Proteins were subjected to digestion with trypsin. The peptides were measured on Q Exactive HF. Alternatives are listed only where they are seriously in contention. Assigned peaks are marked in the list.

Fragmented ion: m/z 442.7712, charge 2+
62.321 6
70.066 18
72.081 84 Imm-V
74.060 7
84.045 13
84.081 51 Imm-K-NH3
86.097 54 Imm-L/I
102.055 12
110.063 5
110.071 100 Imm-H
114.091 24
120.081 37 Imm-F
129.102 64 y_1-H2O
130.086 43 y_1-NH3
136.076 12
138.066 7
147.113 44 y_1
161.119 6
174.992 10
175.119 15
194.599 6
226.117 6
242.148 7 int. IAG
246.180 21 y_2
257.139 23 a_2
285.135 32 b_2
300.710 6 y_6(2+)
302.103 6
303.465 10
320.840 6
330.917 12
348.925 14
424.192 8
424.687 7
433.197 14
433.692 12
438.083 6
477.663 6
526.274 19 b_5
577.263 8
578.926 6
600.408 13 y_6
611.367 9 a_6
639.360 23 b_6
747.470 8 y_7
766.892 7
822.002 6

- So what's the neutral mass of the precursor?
  Multiplying (m/z − 1.00728) by 2 gives a neutral mass of 883.528 Da.

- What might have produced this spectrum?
  HFIAGIVK (confidence 99%)

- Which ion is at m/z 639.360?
  The signal at m/z 639.360 corresponds to b_6, namely the first 6 residues (HFIAGI), charge 1+.

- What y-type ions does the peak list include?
  y1, y2, y6 and y7.

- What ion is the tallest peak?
  Ion Imm-H is the peak at m/z 110.071: the immonium ion of histidine.